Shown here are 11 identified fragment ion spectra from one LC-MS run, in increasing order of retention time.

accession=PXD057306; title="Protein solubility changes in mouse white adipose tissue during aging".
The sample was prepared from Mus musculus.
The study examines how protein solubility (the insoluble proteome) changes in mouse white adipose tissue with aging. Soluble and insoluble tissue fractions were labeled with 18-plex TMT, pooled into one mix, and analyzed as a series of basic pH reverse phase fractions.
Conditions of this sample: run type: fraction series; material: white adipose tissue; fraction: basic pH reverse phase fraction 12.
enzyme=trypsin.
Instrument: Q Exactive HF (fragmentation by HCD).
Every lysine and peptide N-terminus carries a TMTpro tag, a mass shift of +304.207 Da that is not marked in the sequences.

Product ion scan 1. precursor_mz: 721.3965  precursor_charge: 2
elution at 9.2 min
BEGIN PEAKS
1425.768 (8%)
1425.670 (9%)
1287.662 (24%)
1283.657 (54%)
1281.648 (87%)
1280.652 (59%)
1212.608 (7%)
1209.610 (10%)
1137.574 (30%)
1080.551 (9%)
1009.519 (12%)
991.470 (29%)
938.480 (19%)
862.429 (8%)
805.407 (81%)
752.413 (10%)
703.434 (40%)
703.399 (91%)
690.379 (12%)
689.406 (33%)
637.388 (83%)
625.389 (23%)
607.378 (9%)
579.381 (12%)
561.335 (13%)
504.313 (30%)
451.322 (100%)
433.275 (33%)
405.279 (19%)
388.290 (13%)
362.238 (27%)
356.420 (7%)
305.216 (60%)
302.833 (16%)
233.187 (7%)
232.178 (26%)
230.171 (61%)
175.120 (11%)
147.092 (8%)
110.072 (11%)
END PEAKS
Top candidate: GAAGEDGEK
Confidence: 99%
Labelled peaks: {"305.216": "intact tag", "362.238": "b1", "405.279": "a2", "433.275": "b2", "451.322": "y1", "504.313": "b3", "561.335": "b4", "637.388": "y3", "690.379": "b5", "752.413": "y4", "805.407": "b6", "862.429": "b7", "938.480": "y6", "991.470": "b8", "1009.519": "y7", "1080.551": "y8"}

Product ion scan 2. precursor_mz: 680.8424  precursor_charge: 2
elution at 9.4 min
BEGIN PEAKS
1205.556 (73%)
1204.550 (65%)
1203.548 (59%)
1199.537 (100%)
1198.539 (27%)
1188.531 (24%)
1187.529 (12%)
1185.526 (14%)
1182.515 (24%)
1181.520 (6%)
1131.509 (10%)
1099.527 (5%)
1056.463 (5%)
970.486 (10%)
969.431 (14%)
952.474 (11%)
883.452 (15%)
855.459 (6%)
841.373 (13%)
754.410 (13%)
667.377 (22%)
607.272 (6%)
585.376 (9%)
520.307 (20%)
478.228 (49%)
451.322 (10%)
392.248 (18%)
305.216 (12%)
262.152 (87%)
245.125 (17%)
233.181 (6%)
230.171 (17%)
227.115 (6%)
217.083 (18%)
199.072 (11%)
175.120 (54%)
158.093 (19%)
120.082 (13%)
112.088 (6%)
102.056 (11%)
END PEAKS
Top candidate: SQFSESESR
Confidence: 99%
Labelled peaks: {"102.056": "immonium E", "112.088": "immonium R-NH3", "120.082": "immonium F", "158.093": "y1-NH3", "175.120": "y1", "199.072": "internal SE-H2O", "217.083": "internal SE", "245.125": "y2-NH3", "262.152": "y2", "305.216": "intact tag", "392.248": "b1", "478.228": "y4", "520.307": "b2", "607.272": "y5", "667.377": "b3", "754.410": "b4", "841.373": "y7", "855.459": "a5", "883.452": "b5", "952.474": "b6-H2O", "969.431": "y8", "970.486": "b6", "1099.527": "b7"}

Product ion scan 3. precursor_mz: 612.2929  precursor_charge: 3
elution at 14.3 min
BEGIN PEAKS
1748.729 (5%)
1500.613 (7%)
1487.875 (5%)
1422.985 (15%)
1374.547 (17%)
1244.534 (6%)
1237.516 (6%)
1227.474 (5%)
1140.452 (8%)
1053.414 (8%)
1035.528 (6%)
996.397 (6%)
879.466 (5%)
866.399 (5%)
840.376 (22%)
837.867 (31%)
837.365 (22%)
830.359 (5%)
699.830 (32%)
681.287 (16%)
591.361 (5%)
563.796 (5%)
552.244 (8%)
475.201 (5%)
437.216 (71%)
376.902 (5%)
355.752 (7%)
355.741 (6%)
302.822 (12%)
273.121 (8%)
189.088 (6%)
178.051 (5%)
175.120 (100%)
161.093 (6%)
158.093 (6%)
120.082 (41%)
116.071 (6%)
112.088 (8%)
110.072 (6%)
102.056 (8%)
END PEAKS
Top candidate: RFSSGGEEEDFDR
Confidence: 99%
Labelled peaks: {"102.056": "immonium E", "112.088": "immonium R-NH3", "120.082": "immonium F", "158.093": "y1-NH3", "175.120": "y1", "273.121": "y2-NH3", "437.216": "y3", "552.244": "y4", "591.361": "b2-NH3", "681.287": "y5", "699.830": "b10++", "879.466": "b6-NH3", "996.397": "y8", "1053.414": "y9", "1140.452": "y10", "1227.474": "y11", "1374.547": "y12"}

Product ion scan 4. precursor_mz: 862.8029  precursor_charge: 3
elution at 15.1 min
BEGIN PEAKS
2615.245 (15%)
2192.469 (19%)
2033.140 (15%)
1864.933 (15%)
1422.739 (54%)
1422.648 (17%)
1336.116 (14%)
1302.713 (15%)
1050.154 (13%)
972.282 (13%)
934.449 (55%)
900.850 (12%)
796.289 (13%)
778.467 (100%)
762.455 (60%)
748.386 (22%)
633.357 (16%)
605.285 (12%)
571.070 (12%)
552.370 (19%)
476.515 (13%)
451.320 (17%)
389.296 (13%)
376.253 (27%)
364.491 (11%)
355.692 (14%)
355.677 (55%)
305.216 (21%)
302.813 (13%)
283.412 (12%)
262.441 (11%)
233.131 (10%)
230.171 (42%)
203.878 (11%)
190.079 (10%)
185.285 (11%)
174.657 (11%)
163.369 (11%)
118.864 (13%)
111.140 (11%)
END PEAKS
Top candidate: AAADDGEEPKSEPETK
Confidence: 99%
Labelled peaks: {"305.216": "intact tag", "376.253": "b1", "451.320": "y1", "552.370": "y2", "633.357": "b4", "748.386": "b5", "762.455": "y8++", "778.467": "y4", "934.449": "b7"}

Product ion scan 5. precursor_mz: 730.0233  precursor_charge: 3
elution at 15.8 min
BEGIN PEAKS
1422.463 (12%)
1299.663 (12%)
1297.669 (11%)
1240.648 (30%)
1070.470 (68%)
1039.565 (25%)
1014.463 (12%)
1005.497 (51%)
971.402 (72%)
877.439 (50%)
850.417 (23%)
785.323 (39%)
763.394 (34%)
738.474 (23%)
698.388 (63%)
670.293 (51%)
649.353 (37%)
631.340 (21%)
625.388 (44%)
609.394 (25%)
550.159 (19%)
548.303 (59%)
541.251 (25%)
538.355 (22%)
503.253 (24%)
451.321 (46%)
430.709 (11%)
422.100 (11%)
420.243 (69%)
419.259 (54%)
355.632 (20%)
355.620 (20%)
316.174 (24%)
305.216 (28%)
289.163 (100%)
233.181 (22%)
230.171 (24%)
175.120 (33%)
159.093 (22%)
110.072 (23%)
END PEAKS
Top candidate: NETNNQIVWDEHDNR
Confidence: 99%
Labelled peaks: {"110.072": "immonium H", "159.093": "immonium W", "175.120": "y1", "289.163": "y2", "305.216": "intact tag", "419.259": "b1", "541.251": "y4", "548.303": "b2", "631.340": "b3-H2O", "649.353": "b3", "670.293": "y5", "763.394": "b4", "785.323": "y6", "877.439": "b5", "971.402": "y7", "1005.497": "b6", "1070.470": "y8"}

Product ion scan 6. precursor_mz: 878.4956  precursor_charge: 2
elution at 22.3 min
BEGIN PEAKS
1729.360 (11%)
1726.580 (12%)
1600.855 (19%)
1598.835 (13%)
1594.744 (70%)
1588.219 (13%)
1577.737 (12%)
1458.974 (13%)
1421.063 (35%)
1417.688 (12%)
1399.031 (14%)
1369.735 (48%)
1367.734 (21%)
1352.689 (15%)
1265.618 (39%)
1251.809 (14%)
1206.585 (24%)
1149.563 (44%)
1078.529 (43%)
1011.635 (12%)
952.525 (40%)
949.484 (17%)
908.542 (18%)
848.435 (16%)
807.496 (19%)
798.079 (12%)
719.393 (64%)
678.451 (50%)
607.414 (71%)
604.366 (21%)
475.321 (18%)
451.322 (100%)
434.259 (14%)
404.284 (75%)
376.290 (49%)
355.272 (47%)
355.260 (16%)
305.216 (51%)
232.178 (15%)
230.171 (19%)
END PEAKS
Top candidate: VAEDETEAGVK
Confidence: 99%
Labelled peaks: {"305.216": "intact tag", "376.290": "a1", "404.284": "b1", "451.322": "y1", "475.321": "b2", "604.366": "b3", "607.414": "y3", "678.451": "y4", "719.393": "b4", "807.496": "y5", "848.435": "b5", "908.542": "y6", "949.484": "b6", "1078.529": "b7", "1149.563": "b8", "1206.585": "b9", "1352.689": "y10"}

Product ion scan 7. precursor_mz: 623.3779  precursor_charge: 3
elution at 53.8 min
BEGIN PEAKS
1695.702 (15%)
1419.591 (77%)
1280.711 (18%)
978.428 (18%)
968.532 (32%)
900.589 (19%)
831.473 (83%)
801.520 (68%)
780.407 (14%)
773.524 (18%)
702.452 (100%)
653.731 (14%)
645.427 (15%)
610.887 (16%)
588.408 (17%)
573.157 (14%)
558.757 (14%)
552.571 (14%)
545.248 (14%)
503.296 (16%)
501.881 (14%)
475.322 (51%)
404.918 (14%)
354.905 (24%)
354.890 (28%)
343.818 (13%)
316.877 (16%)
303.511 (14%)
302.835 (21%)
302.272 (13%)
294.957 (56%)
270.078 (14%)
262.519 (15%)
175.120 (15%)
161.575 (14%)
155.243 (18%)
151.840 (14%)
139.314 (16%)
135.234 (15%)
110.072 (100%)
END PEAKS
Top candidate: GLLGGVVHTVQNTLR
Confidence: 99%
Labelled peaks: {"110.072": "immonium H", "175.120": "y1", "475.322": "b2", "503.296": "y4", "588.408": "b3", "645.427": "b4", "702.452": "b5", "773.524": "a6", "801.520": "b6", "831.473": "y7", "900.589": "b7", "968.532": "y8", "1280.711": "y12"}

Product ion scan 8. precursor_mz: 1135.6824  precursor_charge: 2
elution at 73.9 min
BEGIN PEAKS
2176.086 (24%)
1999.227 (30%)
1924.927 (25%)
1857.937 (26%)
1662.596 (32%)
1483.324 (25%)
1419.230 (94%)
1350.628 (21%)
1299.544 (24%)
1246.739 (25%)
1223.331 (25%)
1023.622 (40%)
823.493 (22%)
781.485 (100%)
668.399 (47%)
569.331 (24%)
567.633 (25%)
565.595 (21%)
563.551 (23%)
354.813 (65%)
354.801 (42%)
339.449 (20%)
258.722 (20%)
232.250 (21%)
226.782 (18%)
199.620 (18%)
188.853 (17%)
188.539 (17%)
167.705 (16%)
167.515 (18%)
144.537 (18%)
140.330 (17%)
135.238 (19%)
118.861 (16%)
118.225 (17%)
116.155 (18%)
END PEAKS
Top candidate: YTVLPQQIPSFLQK
Confidence: 90%
Labelled peaks: {"569.331": "b2", "668.399": "b3", "781.485": "b4", "1023.622": "y6", "1246.739": "y8-H2O"}

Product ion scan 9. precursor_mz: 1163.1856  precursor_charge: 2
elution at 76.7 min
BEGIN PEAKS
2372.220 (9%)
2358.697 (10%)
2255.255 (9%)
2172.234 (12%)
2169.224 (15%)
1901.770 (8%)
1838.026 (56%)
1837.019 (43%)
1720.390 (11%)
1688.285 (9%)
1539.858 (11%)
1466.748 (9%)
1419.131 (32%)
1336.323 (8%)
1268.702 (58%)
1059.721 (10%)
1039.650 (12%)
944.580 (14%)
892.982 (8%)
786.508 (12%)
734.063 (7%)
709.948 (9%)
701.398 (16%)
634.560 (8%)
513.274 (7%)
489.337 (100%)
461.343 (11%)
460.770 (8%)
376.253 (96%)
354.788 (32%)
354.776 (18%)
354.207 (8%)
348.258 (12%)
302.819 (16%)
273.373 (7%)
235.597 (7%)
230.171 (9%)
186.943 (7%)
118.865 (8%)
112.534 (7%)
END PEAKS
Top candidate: ALPSLASLPALASQPALASSR
Confidence: 90%
Labelled peaks: {"348.258": "a1", "376.253": "b1", "461.343": "a2", "489.337": "b2", "701.398": "y7", "786.508": "b5", "944.580": "b7", "1039.650": "b8-H2O", "1268.702": "y13", "1539.858": "y16", "1837.019": "y19", "1838.026": "y19 M+1"}

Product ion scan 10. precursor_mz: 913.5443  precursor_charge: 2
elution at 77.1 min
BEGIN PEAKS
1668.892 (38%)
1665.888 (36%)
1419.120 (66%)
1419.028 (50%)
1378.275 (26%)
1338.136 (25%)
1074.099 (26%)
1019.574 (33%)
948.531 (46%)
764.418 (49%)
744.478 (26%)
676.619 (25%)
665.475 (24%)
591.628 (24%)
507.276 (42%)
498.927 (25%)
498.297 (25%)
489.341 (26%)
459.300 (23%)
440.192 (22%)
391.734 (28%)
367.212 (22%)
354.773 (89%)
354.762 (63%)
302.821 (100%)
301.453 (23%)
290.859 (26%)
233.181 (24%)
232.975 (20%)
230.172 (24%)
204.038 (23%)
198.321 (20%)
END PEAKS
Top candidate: SDIGSIAAWLGK
Confidence: 90%
Labelled peaks: {"507.276": "b2", "764.418": "b5", "948.531": "b7", "1019.574": "b8"}

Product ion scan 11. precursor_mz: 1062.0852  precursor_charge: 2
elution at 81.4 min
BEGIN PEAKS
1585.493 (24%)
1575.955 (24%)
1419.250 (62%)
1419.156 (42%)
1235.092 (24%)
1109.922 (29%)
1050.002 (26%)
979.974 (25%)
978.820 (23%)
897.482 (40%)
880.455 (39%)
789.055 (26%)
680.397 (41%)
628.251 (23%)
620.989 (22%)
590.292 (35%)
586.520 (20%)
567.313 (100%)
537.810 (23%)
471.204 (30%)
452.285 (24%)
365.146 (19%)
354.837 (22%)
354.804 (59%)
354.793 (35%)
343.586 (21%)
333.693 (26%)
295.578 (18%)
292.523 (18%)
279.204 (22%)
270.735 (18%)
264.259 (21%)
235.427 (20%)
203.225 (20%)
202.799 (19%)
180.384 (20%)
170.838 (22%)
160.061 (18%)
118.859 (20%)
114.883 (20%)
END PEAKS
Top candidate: FDLLATNFPPLPGSSSR
Confidence: 90%
Labelled peaks: {"452.285": "b1", "567.313": "b2", "590.292": "y6", "680.397": "b3", "880.455": "y9-NH3", "897.482": "y9"}